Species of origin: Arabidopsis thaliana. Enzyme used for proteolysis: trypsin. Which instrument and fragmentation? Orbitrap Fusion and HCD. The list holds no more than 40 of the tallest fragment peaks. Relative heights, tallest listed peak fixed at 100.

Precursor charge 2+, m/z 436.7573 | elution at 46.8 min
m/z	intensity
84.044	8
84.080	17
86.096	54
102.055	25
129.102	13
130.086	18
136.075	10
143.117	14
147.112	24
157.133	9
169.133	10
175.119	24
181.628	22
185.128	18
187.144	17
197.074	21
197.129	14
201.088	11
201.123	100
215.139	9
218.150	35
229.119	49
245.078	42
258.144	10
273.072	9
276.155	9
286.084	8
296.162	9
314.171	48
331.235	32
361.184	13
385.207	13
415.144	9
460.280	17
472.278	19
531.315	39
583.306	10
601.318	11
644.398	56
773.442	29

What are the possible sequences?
{"VEIAELAK": 0.99}

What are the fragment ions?
147.112 y1
218.150 y2
331.235 y3
460.280 y4
531.315 y5
644.398 y6
773.442 y7
229.119 b2
129.102 y1-H2O
130.086 y1-NH3
201.123 a2
157.133 internal IA-CO
185.128 internal IA
201.088 internal AE
296.162 internal EIA-H2O
314.171 internal EIA
385.207 internal AELA
84.044 imm. E-H2O
84.080 imm. K-NH3
86.096 imm. L/I
102.055 imm. E

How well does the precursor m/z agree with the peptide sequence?
Calculated m/z: 436.7580; error: -1.6 ppm.

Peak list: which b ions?
b2.

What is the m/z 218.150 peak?
Ion y2 is the peak at m/z 218.150: the last 2 residues (AK), charge 1+.

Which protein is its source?
Probable mitochondrial-processing peptidase subunit alpha-1, mitochondrial (MPPalpha1, Q9ZU25), residues 200 to 207; the same sequence is also encoded elsewhere (other genes: 2).